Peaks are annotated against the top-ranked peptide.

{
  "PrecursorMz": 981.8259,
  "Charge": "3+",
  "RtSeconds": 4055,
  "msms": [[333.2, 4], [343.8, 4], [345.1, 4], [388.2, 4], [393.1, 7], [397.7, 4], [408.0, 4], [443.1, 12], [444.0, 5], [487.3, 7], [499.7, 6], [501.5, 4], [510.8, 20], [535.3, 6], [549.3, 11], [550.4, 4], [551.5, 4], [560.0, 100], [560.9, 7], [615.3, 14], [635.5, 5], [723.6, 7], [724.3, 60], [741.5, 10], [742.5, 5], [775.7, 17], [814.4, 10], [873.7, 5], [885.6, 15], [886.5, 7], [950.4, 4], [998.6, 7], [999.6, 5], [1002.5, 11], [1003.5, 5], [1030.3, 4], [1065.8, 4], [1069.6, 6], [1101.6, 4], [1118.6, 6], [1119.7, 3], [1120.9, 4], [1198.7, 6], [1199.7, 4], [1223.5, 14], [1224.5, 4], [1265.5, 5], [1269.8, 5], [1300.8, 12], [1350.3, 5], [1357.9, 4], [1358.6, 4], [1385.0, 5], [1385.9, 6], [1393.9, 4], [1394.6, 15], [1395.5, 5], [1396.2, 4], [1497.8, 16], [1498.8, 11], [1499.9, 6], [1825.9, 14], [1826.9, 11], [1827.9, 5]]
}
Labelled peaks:
- y3 +FAR, 393.1
- y4 +R, 549.3
- y9, 1118.6
- y9++, 560.0
- y13++, 724.3
- y16++ +ALD, 873.7
- y20++, 1065.8
- b1 +[+229.1629]-D, 345.1
- b3 +AA, 487.3
- b4 +Q, 615.3
- b6 +AQ, 814.4
- b7 +A, 885.6
- b8 +L, 998.6
- b9 +A, 1069.6
- b10 +E, 1198.7
- b11 +A, 1269.8
- b13 +LD, 1497.8
- b17, 1825.9
- y9-NH3, 1101.6
- y12-NH3, 1358.6
- a2, 388.2
- b19-H2O++ or y8-NH3, 1002.5
- y4 13C, 550.4
- b7 13C, 886.5
- b8 13C, 999.6
- y9 13C, 1119.7
- b10 13C, 1199.7
- b13 13C, 1498.8
- b17 13C, 1826.9
Matches:
1. [+229.1629]-DAAQAQALAEALDAAADVPEEDRFAR, confident, 99%
Mods: a TMT 6/10/11-plex tag on the N-terminus
Molecular formula: C122[13C]4H200N35[15N]O45
Calculated mass: 2942.4573 Da
Precursor error: -0.5 ppm
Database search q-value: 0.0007
Observed mass: 2942.456 Da

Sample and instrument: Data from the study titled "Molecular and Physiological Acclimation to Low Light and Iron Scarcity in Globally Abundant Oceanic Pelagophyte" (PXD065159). The analysed material came from Pelagomonas calceolata. Conditions of this sample: strain: CCMP1756; material: cells; medium: Aquil synthetic seawater; mixed conditions: iron replete, deplete and resupply at high and low light, day and night, plus pooled reference; fraction: 3. Digestion protease: trypsin. Precursors were fragmented using CID; instrument: LTQ Orbitrap Velos. Expect fragment mass errors of up to 0.5 m/z.